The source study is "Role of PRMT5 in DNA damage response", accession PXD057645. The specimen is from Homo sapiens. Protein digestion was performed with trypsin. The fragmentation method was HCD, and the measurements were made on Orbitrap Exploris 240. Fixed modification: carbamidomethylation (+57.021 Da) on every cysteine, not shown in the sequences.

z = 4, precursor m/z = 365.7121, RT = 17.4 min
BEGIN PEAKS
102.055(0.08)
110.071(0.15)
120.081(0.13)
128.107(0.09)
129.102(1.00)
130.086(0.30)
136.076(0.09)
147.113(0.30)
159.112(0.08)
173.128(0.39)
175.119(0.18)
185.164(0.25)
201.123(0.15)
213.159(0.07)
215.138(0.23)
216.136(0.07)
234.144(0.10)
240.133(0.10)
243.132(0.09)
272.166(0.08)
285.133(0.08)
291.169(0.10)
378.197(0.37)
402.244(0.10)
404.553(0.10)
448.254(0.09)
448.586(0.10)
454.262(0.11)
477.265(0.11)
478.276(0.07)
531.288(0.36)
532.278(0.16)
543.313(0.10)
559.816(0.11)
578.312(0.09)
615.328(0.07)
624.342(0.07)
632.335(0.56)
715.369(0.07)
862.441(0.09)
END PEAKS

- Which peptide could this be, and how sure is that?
  VLEKKFHTVSGSK, probability 99%

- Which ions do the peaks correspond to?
  m/z 147.113: y(1)
m/z 234.144: y(2)
m/z 291.169: y(3)
m/z 378.197: y(4)
m/z 477.265: y(5)
m/z 578.312: y(6)
m/z 715.369: y(7)
m/z 862.441: y(8)
m/z 559.816: y(10)++
m/z 624.342: y(11)++
m/z 454.262: y(12)+++
m/z 213.159: b(2)
m/z 129.102: y(1)-H2O
m/z 130.086: y(1)-NH3
m/z 216.136: y(2)-H2O
m/z 615.328: y(11)-H2O++
m/z 185.164: a(2)
m/z 102.055: imm. E
m/z 110.071: imm. H
m/z 120.081: imm. F

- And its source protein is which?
  Heterogeneous nuclear ribonucleoprotein A/B (HNRNPAB, Q99729), residues 211 to 223.